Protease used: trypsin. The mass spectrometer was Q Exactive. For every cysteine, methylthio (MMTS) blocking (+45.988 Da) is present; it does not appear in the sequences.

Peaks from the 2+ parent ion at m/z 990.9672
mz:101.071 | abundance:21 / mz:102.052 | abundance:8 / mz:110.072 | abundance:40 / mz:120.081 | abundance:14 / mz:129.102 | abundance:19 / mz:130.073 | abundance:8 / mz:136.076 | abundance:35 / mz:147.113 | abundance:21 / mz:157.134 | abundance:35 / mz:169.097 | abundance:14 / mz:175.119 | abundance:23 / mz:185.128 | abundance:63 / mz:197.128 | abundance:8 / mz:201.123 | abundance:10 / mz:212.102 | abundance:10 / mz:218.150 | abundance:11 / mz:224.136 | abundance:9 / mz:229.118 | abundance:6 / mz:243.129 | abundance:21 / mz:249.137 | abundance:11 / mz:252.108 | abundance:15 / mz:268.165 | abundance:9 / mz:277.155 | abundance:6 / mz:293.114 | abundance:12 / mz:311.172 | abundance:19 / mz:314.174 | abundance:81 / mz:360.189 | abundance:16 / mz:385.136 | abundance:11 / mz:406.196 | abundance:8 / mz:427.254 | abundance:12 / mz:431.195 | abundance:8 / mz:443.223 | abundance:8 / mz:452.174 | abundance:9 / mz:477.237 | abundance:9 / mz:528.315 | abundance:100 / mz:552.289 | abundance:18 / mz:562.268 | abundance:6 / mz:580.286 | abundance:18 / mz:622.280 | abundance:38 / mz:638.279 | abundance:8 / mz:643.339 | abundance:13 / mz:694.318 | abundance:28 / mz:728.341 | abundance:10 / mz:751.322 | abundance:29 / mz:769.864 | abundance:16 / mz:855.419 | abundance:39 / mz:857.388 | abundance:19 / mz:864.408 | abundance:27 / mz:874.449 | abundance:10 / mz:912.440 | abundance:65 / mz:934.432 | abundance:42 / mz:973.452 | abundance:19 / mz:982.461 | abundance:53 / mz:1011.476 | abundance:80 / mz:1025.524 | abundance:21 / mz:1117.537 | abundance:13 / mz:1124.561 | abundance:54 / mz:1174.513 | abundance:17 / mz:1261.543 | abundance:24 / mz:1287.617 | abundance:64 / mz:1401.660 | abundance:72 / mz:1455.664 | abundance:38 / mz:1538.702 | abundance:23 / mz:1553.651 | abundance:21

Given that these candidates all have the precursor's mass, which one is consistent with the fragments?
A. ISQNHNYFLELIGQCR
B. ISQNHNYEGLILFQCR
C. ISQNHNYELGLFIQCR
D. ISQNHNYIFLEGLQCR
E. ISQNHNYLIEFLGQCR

Option D, ISQNHNYIFLEGLQCR. The matched b and y ions number 16 for A, 13 for B, 13 for C, 18 for D and 15 for E.

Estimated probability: 90%
Matched peaks: 1011.476 (y8); 1401.660 (y11); 1287.617 (y10); 1124.561 (y9); 982.461 (parent-NH3^2+); 934.432 (y15^2+); 110.072 (immonium H); 622.280 (y5); 136.076 (immonium Y); 751.322 (y6); 694.318 (b6); 864.408 (y7); 175.119 (y1); 1538.702 (y12); 101.071 (immonium Q); 857.388 (b7); 311.172 (b3-H2O); 580.286 (b5); 552.289 (a5); 769.864 (y12^2+); 252.108 (internal NH); 120.081 (immonium F); 1117.537 (b9); 201.123 (b2); 452.174 (y3); 443.223 (b4); 562.268 (b5-H2O); 277.155 (internal YI)